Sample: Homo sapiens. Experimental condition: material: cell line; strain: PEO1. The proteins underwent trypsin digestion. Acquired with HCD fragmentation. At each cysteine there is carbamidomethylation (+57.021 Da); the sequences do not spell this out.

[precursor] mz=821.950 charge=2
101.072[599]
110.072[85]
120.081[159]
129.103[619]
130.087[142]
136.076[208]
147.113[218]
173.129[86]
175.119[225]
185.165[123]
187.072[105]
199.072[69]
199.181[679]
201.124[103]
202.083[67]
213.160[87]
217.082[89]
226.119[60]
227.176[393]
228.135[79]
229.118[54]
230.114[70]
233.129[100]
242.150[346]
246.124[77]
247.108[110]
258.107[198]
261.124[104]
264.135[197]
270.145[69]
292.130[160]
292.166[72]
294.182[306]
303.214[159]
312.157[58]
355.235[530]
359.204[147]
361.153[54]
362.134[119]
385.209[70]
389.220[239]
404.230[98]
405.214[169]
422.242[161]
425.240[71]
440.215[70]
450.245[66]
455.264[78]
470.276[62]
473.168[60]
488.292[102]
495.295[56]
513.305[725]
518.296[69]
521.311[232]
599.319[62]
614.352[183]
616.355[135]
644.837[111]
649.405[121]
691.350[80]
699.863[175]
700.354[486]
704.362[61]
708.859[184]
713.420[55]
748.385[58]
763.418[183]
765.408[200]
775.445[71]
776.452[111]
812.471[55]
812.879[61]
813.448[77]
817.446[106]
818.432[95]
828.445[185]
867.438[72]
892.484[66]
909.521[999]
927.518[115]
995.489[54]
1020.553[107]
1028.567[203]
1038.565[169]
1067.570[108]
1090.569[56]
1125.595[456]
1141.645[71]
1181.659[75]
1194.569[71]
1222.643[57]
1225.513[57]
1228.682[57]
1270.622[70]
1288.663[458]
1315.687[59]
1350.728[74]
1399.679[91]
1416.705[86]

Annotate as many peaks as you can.
101.072: Q immonium
120.081: F immonium
129.103: y1-H2O+
130.087: y1-NH3+
136.076: Y immonium
147.113: y1+
199.072: int(SE-H2O)
199.181: a2+
217.082: int(SE)
227.176: b2+
228.135: int(VQ)
233.129: int(PY-CO)
242.150: int(LQ)
261.124: int(PY)
264.135: int(QY-CO)
292.130: int(QY)
292.166: int(YK)
294.182: y2+
355.235: b3+
389.220: int(PYK)
404.230: y3-H2O+
405.214: y3-NH3+
422.242: y3+
455.264: y7++
518.296: b4+
521.311: y4+
644.837: y10++
649.405: y5+
699.863: y11-H2O++
700.354: y11-NH3++
708.859: y11++
763.418: int(PYKVQF)
765.408: y12++
812.471: y6+
892.484: y7-NH3+
909.521: y7+
1020.553: y8-H2O+
1038.565: y8+
1125.595: y9+
1288.663: y10+
1399.679: y11-NH3+
1416.705: y11+

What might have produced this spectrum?
ILQYSEPYKVQFK
Confidence in the match: 99%
Other possibilities: nothing close